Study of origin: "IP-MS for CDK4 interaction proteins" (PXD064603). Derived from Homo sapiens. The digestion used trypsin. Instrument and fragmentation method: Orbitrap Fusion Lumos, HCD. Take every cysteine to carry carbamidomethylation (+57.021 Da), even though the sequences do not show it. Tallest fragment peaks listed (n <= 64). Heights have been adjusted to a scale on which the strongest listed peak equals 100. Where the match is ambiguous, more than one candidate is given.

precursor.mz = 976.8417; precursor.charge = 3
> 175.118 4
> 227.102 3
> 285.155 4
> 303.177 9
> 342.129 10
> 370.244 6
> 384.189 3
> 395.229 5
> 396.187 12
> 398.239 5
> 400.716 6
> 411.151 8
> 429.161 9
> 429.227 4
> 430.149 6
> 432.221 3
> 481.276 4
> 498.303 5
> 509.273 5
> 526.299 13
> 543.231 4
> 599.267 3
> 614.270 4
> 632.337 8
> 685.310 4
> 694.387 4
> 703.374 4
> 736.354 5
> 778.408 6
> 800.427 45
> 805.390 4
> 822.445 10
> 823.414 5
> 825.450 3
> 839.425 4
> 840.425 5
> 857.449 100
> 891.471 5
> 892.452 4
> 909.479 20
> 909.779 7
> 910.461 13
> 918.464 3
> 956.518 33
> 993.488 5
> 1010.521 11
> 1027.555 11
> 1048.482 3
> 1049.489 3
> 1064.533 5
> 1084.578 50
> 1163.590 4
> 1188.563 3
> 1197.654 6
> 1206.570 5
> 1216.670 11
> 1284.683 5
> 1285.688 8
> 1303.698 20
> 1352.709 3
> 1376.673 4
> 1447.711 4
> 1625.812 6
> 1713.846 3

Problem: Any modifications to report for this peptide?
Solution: No modifications to list.

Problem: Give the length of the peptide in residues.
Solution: 30 residues long.

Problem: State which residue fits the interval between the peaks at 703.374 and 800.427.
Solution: Here the gap is 97.053, a match for proline (P) with its residue mass of 97.053.

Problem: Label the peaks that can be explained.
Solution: 175.118 = y1, 303.177 = y2, 432.221 = y3, 632.337 = y5, 703.374 = y6, 800.427 = y7, 400.716 = y7^2, 857.449 = y8, 429.227 = y8^2, 956.518 = y9, 1027.555 = y10, 1084.578 = y11, 1197.654 = y12, 1284.683 = y13, 1625.812 = y16, 1010.521 = y20^2, 285.155 = b4, 398.239 = b5, 526.299 = b6, 694.387 = b8, 822.445 = b9, 909.479 = b10, 1216.670 = b13, 1303.698 = b14, 840.425 = y8-NH3, 509.273 = b6-NH3, 891.471 = b10-H2O, 892.452 = b10-NH3, 1285.688 = b14-H2O, 1713.846 = b18-H2O, 370.244 = a5, 498.303 = a6, 227.102 = int. PE, 342.129 = int. PED, 384.189 = int. PAQS, 395.229 = int. SPPL, 429.161 = int. SPED, 599.267 = int. PEDSLG

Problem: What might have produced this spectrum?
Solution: GLGGLQPAQSPPLSPEDSLGAVGPASLEQR
Conf.: 0.99
Also possible: none

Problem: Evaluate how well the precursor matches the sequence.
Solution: That is an error of +1.5 ppm, since the calculated m/z is 976.8402.